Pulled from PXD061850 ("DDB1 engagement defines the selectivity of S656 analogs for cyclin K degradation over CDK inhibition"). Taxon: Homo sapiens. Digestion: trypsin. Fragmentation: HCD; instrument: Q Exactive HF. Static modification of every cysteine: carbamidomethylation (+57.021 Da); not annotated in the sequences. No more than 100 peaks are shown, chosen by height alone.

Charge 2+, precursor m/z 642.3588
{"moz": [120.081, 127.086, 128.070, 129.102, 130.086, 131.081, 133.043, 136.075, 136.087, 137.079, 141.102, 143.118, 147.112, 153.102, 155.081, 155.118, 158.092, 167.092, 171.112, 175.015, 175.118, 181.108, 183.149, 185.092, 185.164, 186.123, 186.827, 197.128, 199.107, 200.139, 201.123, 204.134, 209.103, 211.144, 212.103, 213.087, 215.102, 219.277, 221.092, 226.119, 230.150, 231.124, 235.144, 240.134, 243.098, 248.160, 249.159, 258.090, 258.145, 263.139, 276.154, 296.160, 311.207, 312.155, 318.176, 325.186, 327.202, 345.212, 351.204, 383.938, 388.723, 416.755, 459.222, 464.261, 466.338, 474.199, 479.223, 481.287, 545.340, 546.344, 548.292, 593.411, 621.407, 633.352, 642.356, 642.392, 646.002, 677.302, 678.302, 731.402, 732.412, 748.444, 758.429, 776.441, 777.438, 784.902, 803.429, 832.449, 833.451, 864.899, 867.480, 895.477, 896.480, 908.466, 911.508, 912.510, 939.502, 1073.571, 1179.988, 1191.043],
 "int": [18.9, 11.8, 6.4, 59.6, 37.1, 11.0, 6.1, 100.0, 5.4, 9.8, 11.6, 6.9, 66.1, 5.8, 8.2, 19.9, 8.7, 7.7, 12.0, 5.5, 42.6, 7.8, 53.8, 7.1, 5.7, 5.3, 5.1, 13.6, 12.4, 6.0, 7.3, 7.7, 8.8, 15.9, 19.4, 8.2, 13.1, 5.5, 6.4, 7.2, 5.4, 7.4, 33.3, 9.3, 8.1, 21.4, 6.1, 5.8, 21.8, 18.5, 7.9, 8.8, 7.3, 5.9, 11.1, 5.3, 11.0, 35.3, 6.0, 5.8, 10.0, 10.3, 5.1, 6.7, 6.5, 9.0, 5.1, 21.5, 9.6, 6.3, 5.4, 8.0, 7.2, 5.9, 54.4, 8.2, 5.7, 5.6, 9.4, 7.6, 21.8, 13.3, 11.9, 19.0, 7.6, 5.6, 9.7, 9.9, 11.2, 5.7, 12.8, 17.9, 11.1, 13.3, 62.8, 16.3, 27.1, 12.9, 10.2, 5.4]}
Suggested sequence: [+26.0157]-ALNRPPTYPTK, 0.85
Calculated monoisotopic mass: 1282.7034 Da
Error: -0.3 ppm
Backbone bonds with an ion: 7 of 10
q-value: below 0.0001
Source protein: Eukaryotic translation initiation factor 5 (EIF5, P55010)
Location: 45-55
Order not fixed by the main ion series: A1-L2, P5-T7
Identified fragments:
129.10  y(1)-H2O
130.09  y(1)-NH3
136.08  immonium Y
137.08  immonium Y iso1
147.11  y(1)
183.15  a(2)
211.14  b(2)
230.15  y(2)-H2O
248.16  y(2)
296.16  y(5)-H2O^2
325.19  b(3)
327.20  y(3)-H2O
345.21  y(3)
388.72  b(7)^2
459.22  internal-PPTY
464.26  b(4)-NH3
481.29  b(4)
633.35  p-H2O^2
642.36  p^2
748.44  a(7)
758.43  b(7)-H2O
776.44  b(7)
777.44  b(7) iso1
803.43  y(7)
911.51  a(8)
912.51  a(8) iso1
939.50  b(8)
1073.57  y(9)